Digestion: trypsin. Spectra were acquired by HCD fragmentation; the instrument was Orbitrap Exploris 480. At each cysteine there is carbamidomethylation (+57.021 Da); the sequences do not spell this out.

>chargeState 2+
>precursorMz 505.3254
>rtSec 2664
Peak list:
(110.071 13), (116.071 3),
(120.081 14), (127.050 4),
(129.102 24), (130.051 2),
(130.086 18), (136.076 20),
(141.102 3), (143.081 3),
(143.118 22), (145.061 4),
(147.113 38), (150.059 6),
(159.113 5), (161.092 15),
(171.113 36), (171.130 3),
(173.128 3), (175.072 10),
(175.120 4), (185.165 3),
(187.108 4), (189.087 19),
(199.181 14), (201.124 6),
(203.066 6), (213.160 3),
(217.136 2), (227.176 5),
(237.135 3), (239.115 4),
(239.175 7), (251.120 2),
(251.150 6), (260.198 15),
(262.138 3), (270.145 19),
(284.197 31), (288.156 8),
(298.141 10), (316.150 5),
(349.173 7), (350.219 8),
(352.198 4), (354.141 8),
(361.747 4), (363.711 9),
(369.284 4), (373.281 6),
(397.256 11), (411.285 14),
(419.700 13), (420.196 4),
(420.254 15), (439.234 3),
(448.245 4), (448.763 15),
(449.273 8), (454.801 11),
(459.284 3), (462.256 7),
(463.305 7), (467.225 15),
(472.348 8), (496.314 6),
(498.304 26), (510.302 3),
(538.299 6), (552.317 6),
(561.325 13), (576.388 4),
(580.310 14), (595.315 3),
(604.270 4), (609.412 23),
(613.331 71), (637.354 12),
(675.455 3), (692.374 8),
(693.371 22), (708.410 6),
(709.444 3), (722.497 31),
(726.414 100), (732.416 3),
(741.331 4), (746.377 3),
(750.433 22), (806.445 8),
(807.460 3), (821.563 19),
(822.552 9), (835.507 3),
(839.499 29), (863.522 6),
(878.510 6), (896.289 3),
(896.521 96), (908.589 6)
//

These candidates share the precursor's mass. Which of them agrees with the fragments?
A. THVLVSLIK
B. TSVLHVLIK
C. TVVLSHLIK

Option: B; peptide: TSVLHVLIK.

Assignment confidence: confident
Identified fragments:
imm H: 110.071
y_1-18: 129.102
y_1-17: 130.086
y_1: 147.113
a_2: 161.092
b_2: 189.087
y_2: 260.198
b_3-18: 270.145
b_3: 288.156
internal VLH: 350.219
y_6^2+: 361.747
y_3: 373.281
y_7^2+: 411.285
y_8^2+: 454.801
internal LHVL: 463.305
y_4: 472.348
p-18^2+: 496.314
a_5: 510.302
b_5: 538.299
y_5: 609.412
y_6: 722.497
y_7: 821.563
b_8: 863.522
y_8: 908.589